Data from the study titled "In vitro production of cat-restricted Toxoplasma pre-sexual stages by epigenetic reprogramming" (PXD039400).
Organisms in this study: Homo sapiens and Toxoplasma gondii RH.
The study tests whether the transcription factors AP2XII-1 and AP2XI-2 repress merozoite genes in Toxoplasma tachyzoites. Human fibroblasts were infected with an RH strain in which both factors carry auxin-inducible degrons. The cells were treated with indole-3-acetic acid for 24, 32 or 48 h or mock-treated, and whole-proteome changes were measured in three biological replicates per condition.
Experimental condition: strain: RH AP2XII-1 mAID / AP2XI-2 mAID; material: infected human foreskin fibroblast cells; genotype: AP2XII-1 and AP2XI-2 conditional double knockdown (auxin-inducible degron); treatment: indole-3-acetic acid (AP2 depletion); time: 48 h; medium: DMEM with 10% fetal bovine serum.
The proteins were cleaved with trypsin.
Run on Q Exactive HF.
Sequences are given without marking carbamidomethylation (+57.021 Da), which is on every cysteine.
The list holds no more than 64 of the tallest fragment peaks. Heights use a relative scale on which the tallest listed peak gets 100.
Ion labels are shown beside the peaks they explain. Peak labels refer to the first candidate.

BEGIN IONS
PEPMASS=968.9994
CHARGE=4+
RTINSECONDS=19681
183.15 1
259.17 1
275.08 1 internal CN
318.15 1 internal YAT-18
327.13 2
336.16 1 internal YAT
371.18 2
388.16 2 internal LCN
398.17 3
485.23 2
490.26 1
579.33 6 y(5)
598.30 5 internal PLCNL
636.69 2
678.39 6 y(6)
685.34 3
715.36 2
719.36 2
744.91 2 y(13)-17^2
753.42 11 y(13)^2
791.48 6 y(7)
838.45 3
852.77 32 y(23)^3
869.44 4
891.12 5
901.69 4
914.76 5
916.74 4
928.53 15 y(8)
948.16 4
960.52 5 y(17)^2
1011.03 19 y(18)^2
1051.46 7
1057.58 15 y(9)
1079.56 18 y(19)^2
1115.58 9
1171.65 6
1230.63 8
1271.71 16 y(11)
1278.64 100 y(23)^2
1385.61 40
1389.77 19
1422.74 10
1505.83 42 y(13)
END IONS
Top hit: IASPLCNLYATLPTEAHTDEGLPHTLEHLVFLGSR
Certainty: 0.90
Calculated monoisotopic mass: 3871.9567 Da
Cleavages seen: 11 of 34
Protein match: M16 family peptidase, putative (BN1205_031390, B9QNA3)
Organism: Toxoplasma gondii
Observed mass: 3871.968 Da
Order not fixed by the main ion series: I1-L12, P13-A16, D19-L22, P23-H24, T25-L26, F31-R35